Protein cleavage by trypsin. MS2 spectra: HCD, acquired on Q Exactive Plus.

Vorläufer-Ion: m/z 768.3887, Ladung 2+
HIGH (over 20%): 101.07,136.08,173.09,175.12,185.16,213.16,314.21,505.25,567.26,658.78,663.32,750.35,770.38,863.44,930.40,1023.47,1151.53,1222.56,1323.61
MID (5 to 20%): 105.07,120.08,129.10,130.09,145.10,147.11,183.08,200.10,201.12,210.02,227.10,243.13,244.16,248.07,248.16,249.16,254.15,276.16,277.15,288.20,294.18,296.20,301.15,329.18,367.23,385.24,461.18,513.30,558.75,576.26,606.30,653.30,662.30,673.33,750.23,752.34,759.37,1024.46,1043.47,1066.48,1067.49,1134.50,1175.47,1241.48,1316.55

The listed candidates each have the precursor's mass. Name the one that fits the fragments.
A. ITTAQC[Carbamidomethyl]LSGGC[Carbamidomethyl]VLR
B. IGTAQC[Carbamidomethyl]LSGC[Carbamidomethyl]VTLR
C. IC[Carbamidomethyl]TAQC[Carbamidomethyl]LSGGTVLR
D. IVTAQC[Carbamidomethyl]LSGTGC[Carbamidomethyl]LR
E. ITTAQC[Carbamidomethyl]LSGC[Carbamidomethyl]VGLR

D fits best. Per candidate, the matched b and y ions number 2 for A, 2 for B, 2 for C, 18 for D and 2 for E.

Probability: 99%
Peaks accounted for: 1023.47 = y9, 750.35 = y7, 185.16 = a2, 1323.61 = y12, 863.44 = y8, 213.16 = b2, 1151.53 = y10, 663.32 = y6, 1222.56 = y11, 175.12 = y1, 567.26 = y10-H2O(2+), 314.21 = b3, 173.09 = int TA, 505.25 = y4, 101.07 = Q immonium, 367.23 = b4-H2O, 301.15 = int TAQ, 200.10 = int AQ, 759.37 = precursor-H2O(2+), 296.20 = b3-H2O, 576.26 = y10(2+), 606.30 = y5, 145.10 = int TA-CO, 1134.50 = y10-NH3, 653.30 = y12-H2O(2+), 673.33 = b6, 288.20 = y2, 201.12 = int VT, 385.24 = b4, 461.18 = int TAQC[Carbamidomethyl], 513.30 = b5, 662.30 = y12(2+)